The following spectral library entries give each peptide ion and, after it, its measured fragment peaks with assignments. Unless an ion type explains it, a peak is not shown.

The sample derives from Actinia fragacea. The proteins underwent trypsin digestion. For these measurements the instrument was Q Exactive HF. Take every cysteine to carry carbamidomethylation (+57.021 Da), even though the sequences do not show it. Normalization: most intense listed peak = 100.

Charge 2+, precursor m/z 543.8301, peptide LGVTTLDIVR
<143.118, 5> [a2],
<171.112, 26> [b2],
<173.128, 6> [int VT-CO],
<175.118, 21> [y1],
<183.112, 4> [int VT-H2O],
<187.144, 4> [int TL-CO],
<197.128, 4> [int TL-H2O],
<201.123, 13> [int VT],
<215.139, 7> [int TL],
<229.117, 5> [int LD],
<240.134, 4> [int GVT-H2O],
<257.160, 5> [y2-NH3],
<258.144, 7> [int GVT],
<270.180, 9> [b3],
<274.187, 5> [y2],
<353.218, 4> [b4-H2O],
<371.228, 5> [b4],
<387.270, 23> [y3],
<431.213, 4> [int TTLD],
<502.296, 20> [y4],
<615.380, 27> [y5],
<716.428, 53> [y6],
<817.475, 100> [y7],
<916.542, 11> [y8],
<973.565, 44> [y9]
Reliability: 99%